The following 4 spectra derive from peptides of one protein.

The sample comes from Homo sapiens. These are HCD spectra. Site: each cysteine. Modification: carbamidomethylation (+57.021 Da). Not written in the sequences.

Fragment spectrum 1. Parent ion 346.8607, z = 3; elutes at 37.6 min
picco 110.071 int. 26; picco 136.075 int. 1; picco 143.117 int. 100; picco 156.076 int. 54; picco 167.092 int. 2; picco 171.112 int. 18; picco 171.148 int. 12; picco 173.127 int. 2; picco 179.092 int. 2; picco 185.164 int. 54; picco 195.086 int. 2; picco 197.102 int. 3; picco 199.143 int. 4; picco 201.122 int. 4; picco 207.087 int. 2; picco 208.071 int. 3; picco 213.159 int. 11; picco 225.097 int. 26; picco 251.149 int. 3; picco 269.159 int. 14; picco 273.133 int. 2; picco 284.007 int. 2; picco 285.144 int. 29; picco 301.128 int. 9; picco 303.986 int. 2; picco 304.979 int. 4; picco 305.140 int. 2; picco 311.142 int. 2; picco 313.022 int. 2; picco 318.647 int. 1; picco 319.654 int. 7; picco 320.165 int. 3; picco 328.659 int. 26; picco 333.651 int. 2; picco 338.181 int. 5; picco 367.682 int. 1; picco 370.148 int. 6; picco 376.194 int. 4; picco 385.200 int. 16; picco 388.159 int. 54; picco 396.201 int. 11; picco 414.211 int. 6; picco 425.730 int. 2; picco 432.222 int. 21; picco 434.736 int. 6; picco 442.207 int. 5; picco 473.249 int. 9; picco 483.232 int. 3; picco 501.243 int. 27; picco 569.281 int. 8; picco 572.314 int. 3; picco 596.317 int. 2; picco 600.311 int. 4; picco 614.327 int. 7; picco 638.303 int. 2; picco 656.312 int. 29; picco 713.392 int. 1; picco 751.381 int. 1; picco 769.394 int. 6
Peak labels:
y1	156.076
y2	269.159
y3	432.222
y4	569.281
y4++	285.144
y5	656.312
y5++	328.659
y6	769.394
y6++	385.200
y7++	434.736
b2	171.112
y2-H2O	251.149
y3-H2O	414.211
y5-H2O	638.303
y5-H2O++	319.654
y6-H2O	751.381
y6-H2O++	376.194
y7-H2O++	425.730
a2	143.117
internal-VV-CO	171.148
internal-LS-CO	173.127
internal-VL-CO	185.164
internal-SH-CO	197.102
internal-VV	199.143
internal-LS	201.122
internal-SH-H2O	207.087
internal-VL	213.159
internal-SH	225.097
internal-HY-CO	273.133
internal-HY	301.128
internal-LSH	338.181
internal-SHY-H2O	370.148
internal-SHY	388.159
internal-LSHY	501.243
Imm-H	110.071
Imm-Y	136.075
Best match: AVVLSHYIH (confident)

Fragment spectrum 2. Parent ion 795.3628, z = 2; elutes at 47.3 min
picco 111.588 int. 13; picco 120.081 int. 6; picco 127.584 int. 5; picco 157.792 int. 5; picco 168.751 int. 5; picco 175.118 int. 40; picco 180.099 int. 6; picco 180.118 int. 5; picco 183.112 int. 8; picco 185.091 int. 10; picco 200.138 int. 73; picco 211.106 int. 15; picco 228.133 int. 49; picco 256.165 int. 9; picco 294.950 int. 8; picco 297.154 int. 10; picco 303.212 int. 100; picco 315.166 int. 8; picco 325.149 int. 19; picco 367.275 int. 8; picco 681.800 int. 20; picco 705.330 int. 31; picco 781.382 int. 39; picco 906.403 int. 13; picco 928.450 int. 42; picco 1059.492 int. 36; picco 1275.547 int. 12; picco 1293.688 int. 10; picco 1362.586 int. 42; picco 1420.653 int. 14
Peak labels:
y1	175.118
y2	303.212
y6	781.382
y7	928.450
y8	1059.492
y11	1362.586
y11++	681.800
b2	228.133
b3	315.166
b2-NH3	211.106
b3-H2O	297.154
a2	200.138
Imm-F	120.081
Best match: NLSSEMFSEFDKR (confident)

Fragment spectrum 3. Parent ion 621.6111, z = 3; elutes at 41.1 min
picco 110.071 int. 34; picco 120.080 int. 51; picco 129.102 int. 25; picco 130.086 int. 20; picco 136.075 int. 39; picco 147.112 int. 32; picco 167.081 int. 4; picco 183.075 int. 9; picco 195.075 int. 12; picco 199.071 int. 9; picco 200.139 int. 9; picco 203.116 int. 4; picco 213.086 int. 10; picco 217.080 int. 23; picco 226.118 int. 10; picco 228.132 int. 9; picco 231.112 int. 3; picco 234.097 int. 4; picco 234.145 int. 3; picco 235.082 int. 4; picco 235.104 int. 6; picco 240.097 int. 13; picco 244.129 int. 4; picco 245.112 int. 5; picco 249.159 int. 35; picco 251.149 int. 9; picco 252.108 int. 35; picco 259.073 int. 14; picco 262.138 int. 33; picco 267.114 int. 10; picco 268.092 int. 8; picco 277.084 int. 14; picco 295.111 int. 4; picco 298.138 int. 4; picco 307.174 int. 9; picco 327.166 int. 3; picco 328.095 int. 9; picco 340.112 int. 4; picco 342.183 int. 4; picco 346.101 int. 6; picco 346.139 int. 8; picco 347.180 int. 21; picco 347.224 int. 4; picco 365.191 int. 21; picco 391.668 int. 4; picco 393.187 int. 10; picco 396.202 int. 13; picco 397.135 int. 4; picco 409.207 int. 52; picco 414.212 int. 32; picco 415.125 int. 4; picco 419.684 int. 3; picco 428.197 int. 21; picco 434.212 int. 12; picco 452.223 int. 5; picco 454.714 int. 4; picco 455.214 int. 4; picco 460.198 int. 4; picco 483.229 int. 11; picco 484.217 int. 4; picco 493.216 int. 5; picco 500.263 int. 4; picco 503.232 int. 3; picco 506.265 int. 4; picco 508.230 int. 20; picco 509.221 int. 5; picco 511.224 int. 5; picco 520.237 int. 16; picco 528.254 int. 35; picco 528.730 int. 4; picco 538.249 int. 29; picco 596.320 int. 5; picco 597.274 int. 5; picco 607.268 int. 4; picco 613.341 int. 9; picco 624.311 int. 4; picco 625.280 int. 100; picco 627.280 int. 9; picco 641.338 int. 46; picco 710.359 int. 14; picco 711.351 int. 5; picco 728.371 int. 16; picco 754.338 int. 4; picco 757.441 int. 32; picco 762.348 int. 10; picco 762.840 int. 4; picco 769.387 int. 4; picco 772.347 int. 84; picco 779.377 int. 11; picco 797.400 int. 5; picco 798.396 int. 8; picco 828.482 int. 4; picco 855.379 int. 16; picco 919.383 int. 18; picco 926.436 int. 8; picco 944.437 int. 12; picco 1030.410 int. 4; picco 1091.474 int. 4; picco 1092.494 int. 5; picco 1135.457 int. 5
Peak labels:
y1	147.112
y2	262.138
y3	409.207
y4	538.249
y5	625.280
y6	772.347
y7	919.383
y7++	460.198
y9	1135.457
b3	414.212
b4	528.254
b5	641.338
b6	728.371
b8	944.437
b9	1091.474
y1-H2O	129.102
y1-NH3	130.086
y2-H2O	244.129
y2-NH3	245.112
y4-H2O	520.237
y5-H2O	607.268
y6-H2O	754.338
y7-CH4SO	855.379
y7-CH4SO++	428.197
y8-H2O	1030.410
b3-H2O	396.202
b4-NH3	511.224
b5-NH3	624.311
b6-H2O	710.359
b8-H2O	926.436
a2	249.159
a4	500.263
a5	613.341
internal-SE-H2O	199.071
internal-NL-CO	200.139
internal-SE	217.080
internal-NL	228.132
internal-IH	251.149
internal-HN	252.108
internal-EM(ox)-H2O	259.073
internal-M(ox)F-CO	267.114
internal-EM(ox)	277.084
internal-M(ox)F	295.111
internal-IHN	365.191
internal-HNLS	452.223
Imm-H	110.071
Imm-F	120.080
Imm-Y	136.075
Best match: YIHNLSSEM(ox)FSEFDK (confident)

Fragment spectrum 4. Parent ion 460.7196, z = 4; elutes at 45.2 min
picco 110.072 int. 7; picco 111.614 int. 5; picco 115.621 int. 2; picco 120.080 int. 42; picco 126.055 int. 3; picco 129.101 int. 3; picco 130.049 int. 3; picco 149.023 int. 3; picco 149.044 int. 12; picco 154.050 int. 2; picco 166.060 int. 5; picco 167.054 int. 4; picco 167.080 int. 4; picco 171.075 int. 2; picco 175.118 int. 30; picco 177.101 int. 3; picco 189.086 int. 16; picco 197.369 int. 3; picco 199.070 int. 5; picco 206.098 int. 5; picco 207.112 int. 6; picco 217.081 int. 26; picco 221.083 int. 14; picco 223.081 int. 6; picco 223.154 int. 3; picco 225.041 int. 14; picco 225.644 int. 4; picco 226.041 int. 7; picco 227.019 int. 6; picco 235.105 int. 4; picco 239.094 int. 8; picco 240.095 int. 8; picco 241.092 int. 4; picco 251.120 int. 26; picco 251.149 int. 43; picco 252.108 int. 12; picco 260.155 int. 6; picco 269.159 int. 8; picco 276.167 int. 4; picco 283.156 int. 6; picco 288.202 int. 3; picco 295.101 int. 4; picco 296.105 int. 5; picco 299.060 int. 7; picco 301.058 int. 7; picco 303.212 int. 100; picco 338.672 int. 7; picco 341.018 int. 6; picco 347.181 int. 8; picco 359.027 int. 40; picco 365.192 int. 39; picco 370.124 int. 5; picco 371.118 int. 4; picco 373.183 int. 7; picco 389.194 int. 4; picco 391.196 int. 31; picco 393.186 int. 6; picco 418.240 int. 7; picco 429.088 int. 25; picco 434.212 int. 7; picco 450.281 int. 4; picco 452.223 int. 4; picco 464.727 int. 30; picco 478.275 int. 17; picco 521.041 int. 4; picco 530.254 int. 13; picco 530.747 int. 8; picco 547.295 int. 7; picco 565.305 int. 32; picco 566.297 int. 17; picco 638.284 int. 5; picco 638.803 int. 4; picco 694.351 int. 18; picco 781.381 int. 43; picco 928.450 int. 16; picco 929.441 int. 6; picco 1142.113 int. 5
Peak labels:
y1	175.118
y2	303.212
y3	418.240
y5	694.351
y7	928.450
y7++	464.727
b2	251.149
b3	365.192
b4	478.275
b5	565.305
b5++	283.156
b7	781.381
b7++	391.196
b9++	530.254
b11++	638.284
y5-H2O++	338.672
b3-H2O	347.181
b5-H2O	547.295
a2	223.154
a4	450.281
internal-SE-CO	189.086
internal-SE-H2O	199.070
internal-FS-CO	207.112
internal-SE	217.081
internal-FS	235.105
internal-HN	252.108
internal-HNLS	452.223
Imm-H	110.072
Imm-F	120.080
Best match: IHNLSSEMFSEFDKR (confident)

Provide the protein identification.
Prolactin (PRL, P01236).

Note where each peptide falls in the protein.
AVVLSHYIH (50-58), YIHNLSSEMFSEFDK (56-70), IHNLSSEMFSEFDKR (57-71), NLSSEMFSEFDKR (59-71).

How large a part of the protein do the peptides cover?
Coverage: 22 of 227 residues, 10%.